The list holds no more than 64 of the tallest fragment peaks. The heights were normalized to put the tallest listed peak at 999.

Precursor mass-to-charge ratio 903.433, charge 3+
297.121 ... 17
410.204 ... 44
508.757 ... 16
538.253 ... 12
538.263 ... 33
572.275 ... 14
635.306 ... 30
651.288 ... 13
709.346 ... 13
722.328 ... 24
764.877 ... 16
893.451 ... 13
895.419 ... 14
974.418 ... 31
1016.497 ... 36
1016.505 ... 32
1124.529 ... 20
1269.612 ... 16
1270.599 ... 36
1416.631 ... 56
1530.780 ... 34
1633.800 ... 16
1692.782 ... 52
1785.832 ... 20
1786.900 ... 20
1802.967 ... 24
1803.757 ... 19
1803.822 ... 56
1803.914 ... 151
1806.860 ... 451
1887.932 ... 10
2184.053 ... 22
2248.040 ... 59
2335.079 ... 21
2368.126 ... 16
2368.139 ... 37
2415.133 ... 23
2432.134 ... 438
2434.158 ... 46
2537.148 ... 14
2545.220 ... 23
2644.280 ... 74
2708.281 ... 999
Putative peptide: YLPSPM(ox)DKDDIKGTDPNTDAEITR, probability 90%
Molecular formula: C114H182N30O44S
Monoisotopic mass: 2707.2647 Da
Bond coverage: 8 of 23
Source protein: Elongation factor G (fusA, A0A3M7LG00)
Ion assignments:
- 508.76: y9^2
- 709.35: y13^2
- 895.42: b16^2
- 1016.50: y9
- 1124.53: y20^2
- 1530.78: y14
- 1692.78: b15
- 2184.05: y20-CH4SO
- 2248.04: y20
- 2335.08: y21
- 2368.13: y22-CH4SO
- 2415.13: b22-H2O
- 2432.13: y22
- 2545.22: y23
- 2708.28: prec

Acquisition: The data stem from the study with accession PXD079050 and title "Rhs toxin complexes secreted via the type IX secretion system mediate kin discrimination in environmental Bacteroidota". Derived from Chryseobacterium nematophagum. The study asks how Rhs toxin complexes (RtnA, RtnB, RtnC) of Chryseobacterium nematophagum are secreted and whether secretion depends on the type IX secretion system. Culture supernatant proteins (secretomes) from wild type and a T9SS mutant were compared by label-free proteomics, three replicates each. Conditions of this sample: material: culture supernatant (secreted proteins); time: overnight culture; extract: TCA precipitation. Enzyme used for proteolysis: trypsin. Measured on timsTOF HT.